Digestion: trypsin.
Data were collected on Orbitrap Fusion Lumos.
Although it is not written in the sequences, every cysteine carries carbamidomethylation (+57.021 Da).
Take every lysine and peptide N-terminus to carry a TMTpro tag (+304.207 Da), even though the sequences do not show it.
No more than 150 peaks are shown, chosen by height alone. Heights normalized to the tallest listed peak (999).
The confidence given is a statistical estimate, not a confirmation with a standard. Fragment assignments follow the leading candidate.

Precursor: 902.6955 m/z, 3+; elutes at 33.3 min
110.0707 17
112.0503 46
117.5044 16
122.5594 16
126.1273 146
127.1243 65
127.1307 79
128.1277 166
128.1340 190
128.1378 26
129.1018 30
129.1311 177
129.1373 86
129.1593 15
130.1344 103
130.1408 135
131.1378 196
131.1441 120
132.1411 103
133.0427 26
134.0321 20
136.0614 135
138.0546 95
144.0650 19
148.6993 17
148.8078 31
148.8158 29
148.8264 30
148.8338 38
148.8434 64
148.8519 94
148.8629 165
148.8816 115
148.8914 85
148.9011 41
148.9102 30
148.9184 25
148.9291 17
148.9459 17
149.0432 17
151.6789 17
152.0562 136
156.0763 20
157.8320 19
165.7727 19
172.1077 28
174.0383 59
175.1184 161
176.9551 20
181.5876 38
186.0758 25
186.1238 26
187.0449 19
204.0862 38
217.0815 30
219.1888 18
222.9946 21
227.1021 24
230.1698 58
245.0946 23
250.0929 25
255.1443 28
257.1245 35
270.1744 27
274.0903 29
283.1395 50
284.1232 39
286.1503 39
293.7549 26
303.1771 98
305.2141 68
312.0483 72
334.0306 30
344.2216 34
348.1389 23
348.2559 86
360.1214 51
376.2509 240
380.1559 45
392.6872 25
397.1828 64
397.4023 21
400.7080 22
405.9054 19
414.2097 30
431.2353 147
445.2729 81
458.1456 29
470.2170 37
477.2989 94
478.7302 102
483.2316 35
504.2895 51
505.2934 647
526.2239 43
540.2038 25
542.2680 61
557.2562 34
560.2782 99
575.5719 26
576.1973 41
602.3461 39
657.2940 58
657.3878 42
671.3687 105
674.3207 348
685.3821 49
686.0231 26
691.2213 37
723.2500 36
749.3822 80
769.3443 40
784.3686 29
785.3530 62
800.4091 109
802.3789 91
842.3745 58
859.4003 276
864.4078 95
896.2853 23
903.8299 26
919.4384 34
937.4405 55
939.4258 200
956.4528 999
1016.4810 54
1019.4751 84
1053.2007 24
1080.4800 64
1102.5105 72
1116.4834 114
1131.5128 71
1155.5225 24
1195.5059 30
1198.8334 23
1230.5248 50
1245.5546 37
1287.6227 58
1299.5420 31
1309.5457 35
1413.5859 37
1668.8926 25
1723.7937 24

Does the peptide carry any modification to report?
Reportable modification: yes; oxidation on M4 and phosphorylation on S10.

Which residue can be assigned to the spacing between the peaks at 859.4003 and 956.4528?
Measured gap 97.0525 versus residue mass 97.0528: a match to proline (P).

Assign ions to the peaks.
y1 +R 175.1184, y2 +Q 303.1771, y3 +Q 431.2353, y4 +E 560.2782, y5 +N 674.3207, y6 +Q 802.3789, y7 +G 859.4003, y8 +P 956.4528, y8 2+ 478.7302, y9 +C 1116.4834, y10 +N 1230.5248, b1 +A 376.2509, b2 +E 505.2934, b3 +P 602.3461, b4 +M(+15.99) 749.3822, b5 +D 864.4078, b7 +TD 1080.4800, b8 +D 1195.5059, b9 +N 1309.5457, y2-NH3 286.1503, y3-NH3 414.2097, y4-H2O 542.2680, y5-NH3 657.2940, y6-H2O 784.3686, y6-NH3 785.3530, y6-H2O 2+ 392.6872, y7-NH3 842.3745, y8-NH3 939.4258, y8-NH3 2+ 470.2170, y11-H3PO4 1299.5420, y12-H3PO4 1413.5859, b4-CH4SO 685.3821, b5-CH4SO 800.4091, b7-CH4SO 1016.4810, b8-CH4SO 1131.5128, b9-CH4SO 1245.5546, a1 348.2559, a2 477.2989, internal DT 217.0815, internal EP 227.1021, internal PM(+15.99) 245.0946, internal QQ 257.1245, internal PGQ 283.1395, internal PM(+15.99)D 360.1214, internal PGQN 397.1828, internal PGQNE 526.2239, internal PM(+15.99)DTD 576.1973, internal PM(+15.99)DTDD 691.2213, imm. C(cam) 133.0427, whole tag 305.2141, reporter 126.1273, reporter 127.1243, reporter 127.1307, reporter 128.1277, reporter 128.1340, reporter 128.1378, reporter 129.1311, reporter 129.1373, reporter 130.1344, reporter 130.1408, reporter 131.1378, reporter 131.1441, reporter 132.1411

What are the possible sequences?
AEPM(+15.99)DTDDNS(+79.97)NCPGQNEQQR, 0.99

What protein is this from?
Mediator of RNA polymerase II transcription subunit 7 (Med7, Q9CZB6), residues 186 to 205.

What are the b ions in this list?
b1, b2, b3, b4, b5, b7, b8 and b9.

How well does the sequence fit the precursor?
m/z calculated: 902.6958. Resulting error: -0.3 ppm.

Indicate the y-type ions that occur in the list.
y1, y2, y3, y4, y5, y6, y7, y8, y9 and y10.